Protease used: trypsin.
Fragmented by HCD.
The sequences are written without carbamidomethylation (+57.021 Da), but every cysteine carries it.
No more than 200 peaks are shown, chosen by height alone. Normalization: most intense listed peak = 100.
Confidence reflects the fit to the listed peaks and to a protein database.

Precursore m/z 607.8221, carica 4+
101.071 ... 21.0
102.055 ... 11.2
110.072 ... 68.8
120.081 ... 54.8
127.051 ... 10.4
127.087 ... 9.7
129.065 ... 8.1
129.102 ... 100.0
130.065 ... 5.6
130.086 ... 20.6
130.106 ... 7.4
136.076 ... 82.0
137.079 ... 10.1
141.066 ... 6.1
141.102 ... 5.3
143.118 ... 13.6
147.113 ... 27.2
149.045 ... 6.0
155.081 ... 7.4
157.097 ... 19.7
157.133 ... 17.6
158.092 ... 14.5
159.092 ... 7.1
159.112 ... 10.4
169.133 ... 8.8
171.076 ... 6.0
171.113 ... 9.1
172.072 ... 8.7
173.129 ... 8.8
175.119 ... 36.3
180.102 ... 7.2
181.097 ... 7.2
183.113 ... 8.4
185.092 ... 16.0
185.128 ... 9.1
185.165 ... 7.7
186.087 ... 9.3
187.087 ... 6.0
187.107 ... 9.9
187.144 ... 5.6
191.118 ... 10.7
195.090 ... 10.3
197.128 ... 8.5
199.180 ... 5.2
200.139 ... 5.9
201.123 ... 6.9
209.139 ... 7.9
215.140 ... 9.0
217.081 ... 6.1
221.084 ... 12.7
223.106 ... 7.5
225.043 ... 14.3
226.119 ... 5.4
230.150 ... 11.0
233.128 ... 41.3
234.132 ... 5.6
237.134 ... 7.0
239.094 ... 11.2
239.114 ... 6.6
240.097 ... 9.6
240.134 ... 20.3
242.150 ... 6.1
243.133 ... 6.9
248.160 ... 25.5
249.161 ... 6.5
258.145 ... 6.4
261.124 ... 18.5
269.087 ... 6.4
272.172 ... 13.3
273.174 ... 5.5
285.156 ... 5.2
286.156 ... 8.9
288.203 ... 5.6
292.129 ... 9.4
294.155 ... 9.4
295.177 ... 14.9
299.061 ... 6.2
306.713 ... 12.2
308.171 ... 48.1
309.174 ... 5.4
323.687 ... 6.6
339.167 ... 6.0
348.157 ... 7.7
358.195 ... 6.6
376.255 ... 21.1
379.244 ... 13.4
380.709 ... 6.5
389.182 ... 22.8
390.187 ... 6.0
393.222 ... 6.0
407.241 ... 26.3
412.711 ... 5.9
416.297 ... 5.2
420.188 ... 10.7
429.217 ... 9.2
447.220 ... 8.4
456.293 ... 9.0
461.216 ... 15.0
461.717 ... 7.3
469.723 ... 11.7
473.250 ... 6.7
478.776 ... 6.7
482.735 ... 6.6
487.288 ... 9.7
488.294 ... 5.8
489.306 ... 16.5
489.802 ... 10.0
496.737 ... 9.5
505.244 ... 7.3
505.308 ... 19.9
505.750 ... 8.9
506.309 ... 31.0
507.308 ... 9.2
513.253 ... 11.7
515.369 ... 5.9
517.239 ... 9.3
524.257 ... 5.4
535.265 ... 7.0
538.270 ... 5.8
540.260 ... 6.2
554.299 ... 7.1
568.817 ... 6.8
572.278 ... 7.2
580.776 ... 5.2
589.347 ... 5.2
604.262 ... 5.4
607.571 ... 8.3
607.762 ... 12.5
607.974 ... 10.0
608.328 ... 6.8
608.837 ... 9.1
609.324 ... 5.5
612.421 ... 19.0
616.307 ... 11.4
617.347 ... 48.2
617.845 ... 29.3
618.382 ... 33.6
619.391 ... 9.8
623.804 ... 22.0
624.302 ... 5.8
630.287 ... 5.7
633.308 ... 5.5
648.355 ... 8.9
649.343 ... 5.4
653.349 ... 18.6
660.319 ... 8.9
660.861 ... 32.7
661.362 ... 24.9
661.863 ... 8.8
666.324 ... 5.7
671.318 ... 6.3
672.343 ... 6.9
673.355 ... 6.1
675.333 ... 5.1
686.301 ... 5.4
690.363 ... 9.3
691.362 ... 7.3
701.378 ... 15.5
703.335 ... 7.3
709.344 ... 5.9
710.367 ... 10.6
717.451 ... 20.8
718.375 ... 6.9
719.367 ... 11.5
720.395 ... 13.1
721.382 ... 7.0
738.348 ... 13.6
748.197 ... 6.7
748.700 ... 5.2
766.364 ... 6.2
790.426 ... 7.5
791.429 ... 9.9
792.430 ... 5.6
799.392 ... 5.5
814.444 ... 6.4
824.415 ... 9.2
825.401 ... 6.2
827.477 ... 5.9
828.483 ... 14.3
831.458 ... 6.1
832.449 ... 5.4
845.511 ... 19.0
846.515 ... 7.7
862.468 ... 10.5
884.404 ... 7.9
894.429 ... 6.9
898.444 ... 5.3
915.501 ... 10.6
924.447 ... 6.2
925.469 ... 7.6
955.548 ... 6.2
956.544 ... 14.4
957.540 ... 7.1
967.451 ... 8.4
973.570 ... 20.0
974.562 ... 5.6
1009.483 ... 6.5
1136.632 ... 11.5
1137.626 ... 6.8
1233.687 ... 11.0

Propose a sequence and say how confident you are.
LGHVVM(ox)GNNAVSPYQQVIEKTK
Assignment confidence: 0.99
Other contenders: -

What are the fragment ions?
147.113,y1+
248.160,y2+
376.255,y3+
618.382,y5+
717.451,y6+
845.511,y7+
973.570,y8+
487.288,y8++
1136.632,y9+
568.817,y9++
1233.687,y10+
617.347,y10++
660.861,y11++
171.113,b2+
308.171,b3+
407.241,b4+
506.309,b5+
653.349,b6+
710.367,b7+
824.415,b8+
412.711,b8++
1009.483,b10+
505.244,b10++
129.102,y1-H2O+
130.086,y1-NH3+
230.150,y2-H2O+
828.483,y7-NH3+
955.548,y8-H2O+
956.544,y8-NH3+
478.776,y8-NH3++
589.347,b6-CH4SO+
461.216,b9-NH3++
496.737,b10-NH3++
143.118,a2+
379.244,a4+
157.097,internal-SP-CO
158.092,internal-NA-CO
159.112,internal-VS-CO
172.072,internal-GN
185.092,internal-SP
186.087,internal-NA
187.107,internal-VS
195.090,internal-GH
209.139,internal-HV-CO
215.140,internal-IE-CO
233.128,internal-PY-CO
237.134,internal-HV
240.134,internal-EK-H2O
243.133,internal-IE
258.145,internal-EK
261.124,internal-PY
285.156,internal-NAV
292.129,internal-YQ
294.155,internal-GHV
348.157,internal-SPY
389.182,internal-PYQ
420.188,internal-YQQ
517.239,internal-PYQQ
616.307,internal-PYQQV
101.071,imm Q
102.055,imm E
110.072,imm H
136.076,imm Y
130.106,y1-H2O+ isotope
137.079,imm Y isotope
234.132,internal-PY-CO isotope
249.161,y2+ isotope
309.174,b3+ isotope
390.187,internal-PYQ isotope
461.717,b9-NH3++ isotope
505.750,b10++ isotope
507.308,b5+ isotope
617.845,y10++ isotope
619.391,y5+ isotope
661.362,y11++ isotope
661.863,y11++ 2nd isotope
846.515,y7+ isotope
957.540,y8-NH3+ isotope
1137.626,y9+ isotope

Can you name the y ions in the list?
y1, y2, y3, y5, y6, y7, y8, y9, y10 and y11.

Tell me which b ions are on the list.
b2, b3, b4, b5, b6, b7, b8 and b10.

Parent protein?
Eukaryotic translation initiation factor 3 subunit E (EIF3E, P60228), residues 388 to 409.

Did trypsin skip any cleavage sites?
1, C-terminal to K20.